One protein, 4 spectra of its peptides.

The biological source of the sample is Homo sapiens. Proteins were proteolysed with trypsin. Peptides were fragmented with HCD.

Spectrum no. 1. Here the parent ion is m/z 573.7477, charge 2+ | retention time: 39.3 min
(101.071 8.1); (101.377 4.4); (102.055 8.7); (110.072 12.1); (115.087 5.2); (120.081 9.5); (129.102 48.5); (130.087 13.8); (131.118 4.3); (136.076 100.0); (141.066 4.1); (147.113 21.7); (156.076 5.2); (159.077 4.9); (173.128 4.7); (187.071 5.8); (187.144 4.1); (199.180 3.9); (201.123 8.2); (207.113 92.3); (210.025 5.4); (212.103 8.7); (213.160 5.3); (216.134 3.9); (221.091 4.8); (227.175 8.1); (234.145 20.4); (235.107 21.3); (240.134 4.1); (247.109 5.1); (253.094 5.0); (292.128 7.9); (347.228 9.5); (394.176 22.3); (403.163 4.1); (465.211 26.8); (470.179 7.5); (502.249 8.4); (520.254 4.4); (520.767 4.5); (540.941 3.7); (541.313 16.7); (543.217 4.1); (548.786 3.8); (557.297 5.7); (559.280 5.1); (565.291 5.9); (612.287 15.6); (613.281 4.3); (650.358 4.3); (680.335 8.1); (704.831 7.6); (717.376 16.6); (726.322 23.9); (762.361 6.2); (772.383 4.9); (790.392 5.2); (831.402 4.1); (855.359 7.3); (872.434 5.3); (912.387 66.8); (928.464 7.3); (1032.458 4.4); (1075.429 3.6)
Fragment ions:
ion	m/z
Y immonium	136.076
a2	207.113
y8	912.387
y1-H2O	129.102
y4	465.211
y6	726.322
y3	394.176
y1	147.113
b2	235.107
y2	234.145
y5	612.287
y1-NH3	130.087
F immonium	120.081
E immonium	102.055
b3	292.128
y7	855.359
internal GE	187.071
internal GE-CO	159.077
internal YG	221.091
b4-H2O	403.163
y2-H2O	216.134
Peptide: AYGENFAC[Carbamidomethyl]SK
Probability: 0.99
Other candidates: none in contention

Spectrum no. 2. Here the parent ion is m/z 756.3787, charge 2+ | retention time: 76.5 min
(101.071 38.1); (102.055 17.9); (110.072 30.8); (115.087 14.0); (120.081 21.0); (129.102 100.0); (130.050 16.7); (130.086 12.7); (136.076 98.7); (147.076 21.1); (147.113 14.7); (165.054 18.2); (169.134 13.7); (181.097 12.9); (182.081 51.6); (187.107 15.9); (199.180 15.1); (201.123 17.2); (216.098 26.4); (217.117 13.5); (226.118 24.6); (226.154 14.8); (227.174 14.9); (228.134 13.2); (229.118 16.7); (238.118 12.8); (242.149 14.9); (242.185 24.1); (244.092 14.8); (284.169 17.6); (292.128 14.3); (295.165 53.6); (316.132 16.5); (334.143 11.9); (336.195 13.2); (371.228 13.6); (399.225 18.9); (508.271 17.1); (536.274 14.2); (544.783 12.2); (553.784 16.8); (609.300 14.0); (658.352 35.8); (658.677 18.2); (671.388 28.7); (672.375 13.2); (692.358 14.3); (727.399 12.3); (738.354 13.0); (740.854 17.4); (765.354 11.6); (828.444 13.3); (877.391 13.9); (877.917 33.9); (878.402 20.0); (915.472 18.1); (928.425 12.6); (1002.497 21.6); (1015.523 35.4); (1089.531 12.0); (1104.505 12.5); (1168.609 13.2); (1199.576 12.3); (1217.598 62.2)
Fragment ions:
ion	m/z
Y immonium	136.076
b11	1217.598
y2	295.165
y1	182.081
Q immonium	101.071
b2	242.185
b9	1002.497
b8	915.472
E immonium	102.055
b10-H2O(2+)	536.274
b11(2+)	609.300
b3	371.228
b7	828.444
b6	727.399
b11-H2O	1199.576
b10	1089.531
Peptide: IKEINETSSSQLY
Probability: 0.99
Other candidates: none in contention

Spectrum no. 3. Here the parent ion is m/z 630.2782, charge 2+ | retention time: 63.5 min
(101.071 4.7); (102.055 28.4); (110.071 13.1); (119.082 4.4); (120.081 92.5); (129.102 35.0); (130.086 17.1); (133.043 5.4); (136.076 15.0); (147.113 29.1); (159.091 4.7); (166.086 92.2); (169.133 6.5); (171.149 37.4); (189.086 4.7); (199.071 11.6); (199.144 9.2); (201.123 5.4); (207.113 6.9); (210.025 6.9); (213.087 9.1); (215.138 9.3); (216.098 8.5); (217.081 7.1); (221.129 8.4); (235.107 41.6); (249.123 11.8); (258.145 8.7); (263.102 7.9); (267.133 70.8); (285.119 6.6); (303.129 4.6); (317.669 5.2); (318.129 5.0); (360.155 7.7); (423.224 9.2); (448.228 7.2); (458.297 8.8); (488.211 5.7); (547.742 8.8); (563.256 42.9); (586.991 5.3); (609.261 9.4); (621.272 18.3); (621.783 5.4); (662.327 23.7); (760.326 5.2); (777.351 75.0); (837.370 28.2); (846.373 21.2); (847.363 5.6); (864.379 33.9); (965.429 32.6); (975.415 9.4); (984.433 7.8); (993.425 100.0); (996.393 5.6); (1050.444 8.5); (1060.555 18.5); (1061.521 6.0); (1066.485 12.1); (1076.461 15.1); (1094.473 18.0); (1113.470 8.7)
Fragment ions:
ion	m/z
b8	993.425
F immonium	120.081
y1	166.086
b6	777.351
y2	267.133
b4	563.256
b7	864.379
a8	965.429
E immonium	102.055
b5	662.327
b7-H2O	846.373
precursor-H2O(2+)	621.272
b9	1094.473
b9-H2O	1076.461
Y immonium	136.076
y2-H2O	249.123
internal SE-H2O	199.071
b8-H2O	975.415
b9(2+)	547.742
b3	448.228
internal SE	217.081
b8-H2O(2+)	488.211
b7-NH3	847.363
b6-NH3	760.326
internal SET	318.129
Q immonium	101.071
internal SE-CO	189.086
Peptide: RYQDVDSETF
Probability: 0.99
Other candidates: none in contention

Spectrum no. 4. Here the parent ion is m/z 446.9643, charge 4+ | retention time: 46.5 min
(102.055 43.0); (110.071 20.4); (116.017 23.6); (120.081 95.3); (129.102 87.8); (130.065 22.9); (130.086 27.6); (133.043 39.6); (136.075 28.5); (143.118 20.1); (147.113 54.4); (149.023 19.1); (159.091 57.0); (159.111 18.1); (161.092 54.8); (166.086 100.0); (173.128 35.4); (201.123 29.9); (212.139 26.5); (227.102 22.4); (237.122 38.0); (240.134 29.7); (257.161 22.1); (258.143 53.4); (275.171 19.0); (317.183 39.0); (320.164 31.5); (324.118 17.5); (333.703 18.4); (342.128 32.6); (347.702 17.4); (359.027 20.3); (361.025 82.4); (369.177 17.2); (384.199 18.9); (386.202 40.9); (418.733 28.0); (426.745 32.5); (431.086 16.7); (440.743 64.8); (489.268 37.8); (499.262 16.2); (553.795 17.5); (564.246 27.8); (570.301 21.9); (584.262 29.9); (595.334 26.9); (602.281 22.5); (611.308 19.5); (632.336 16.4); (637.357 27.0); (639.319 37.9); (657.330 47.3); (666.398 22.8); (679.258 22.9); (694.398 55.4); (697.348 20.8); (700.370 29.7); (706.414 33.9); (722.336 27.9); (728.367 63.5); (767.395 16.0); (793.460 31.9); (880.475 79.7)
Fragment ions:
ion	m/z
y1-H2O	129.102
b7	880.475
b7(2+)	440.743
W immonium	159.091
b6	694.398
y1	147.113
y2-NH3	258.143
E immonium	102.055
y3-H2O	386.202
C(cam) immonium	133.043
b8(2+)	489.268
a2	173.128
internal PED	342.128
b2	201.123
y4	564.246
y1-NH3	130.086
b5	595.334
y2-H2O	257.161
H immonium	110.071
b10(2+)	611.308
y2	275.171
internal PED-H2O	324.118
b9(2+)	553.795
b6(2+)	347.702
Peptide: ISTRHVWPEDC[Carbamidomethyl]EQK
Probability: 0.99
Other candidates: none in contention

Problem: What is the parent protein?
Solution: Threonine synthase-like 1 (THNSL1, Q8IYQ7).

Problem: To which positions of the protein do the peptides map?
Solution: RYQDVDSETF (222-231), ISTRHVWPEDCEQK (232-245), AYGENFACSK (317-326), IKEINETSSSQLY (681-693).

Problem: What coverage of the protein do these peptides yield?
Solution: 6% coverage, from 47 of 743 residues.